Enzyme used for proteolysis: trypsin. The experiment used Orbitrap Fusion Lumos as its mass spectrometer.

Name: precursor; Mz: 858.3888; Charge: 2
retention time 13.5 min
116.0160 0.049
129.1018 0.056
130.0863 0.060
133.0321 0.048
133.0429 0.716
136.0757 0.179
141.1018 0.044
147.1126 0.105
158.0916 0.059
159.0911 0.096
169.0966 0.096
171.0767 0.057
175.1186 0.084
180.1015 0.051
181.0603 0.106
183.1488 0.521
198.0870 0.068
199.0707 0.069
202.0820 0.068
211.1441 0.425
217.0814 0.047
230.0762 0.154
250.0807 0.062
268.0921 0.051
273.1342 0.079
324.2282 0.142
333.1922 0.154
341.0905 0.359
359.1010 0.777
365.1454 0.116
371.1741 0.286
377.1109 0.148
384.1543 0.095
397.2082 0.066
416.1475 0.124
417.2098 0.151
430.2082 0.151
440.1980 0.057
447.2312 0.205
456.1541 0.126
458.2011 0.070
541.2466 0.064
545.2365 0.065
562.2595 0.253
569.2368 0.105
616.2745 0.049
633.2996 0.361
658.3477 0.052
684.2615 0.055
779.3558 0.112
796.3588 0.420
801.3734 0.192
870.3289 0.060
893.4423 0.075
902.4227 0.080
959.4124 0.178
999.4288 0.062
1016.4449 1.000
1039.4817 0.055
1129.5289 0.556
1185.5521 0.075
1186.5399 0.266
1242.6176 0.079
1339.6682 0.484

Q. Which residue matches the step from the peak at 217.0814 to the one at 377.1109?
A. Gap 160.0295: cysteine (C) with carbamidomethylation, residue mass 160.0306.

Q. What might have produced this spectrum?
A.
* ESC(cam)PLLGYYADNWK (99%)

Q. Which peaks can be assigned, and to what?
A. y8 (1016.4449), b3-H2O (359.1010), C(cam) immonium (133.0429), y9 (1129.5289), PL-CO internal (183.1488), y11 (1339.6682), PL internal (211.1441), y6 (796.3588), y5 (633.2996), C(cam)PL internal (371.1741), y4 (562.2595), y3 (447.2312), Y immonium (136.0757), y7 (959.4124), y2 (333.1922), DN internal (230.0762), y3-NH3 (430.2082), b3 (377.1109), PLL internal (324.2282), b4-H2O (456.1541), b5-H2O (569.2368), y1 (147.1126), W immonium (159.0911), GYY internal (384.1543), y10 (1242.6176), b2-H2O (199.0707), DN-CO internal (202.0820), y4-NH3 (545.2365), y8-NH3 (999.4288), y1-NH3 (130.0863), y1-H2O (129.1018), y5-NH3 (616.2745), b2 (217.0814)

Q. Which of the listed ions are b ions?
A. b2 and b3.

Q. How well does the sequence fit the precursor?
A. The m/z should be 858.3903 in theory, so the error is -1.8 ppm.

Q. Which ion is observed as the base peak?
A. The ion at m/z 1016.4449 is y8, corresponding to the last 8 residues (GYYADNWK), charge 1+.

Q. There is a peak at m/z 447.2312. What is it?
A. Ion: y3. m/z: 447.2312. Corresponds to the last 3 residues (NWK), charge 1+.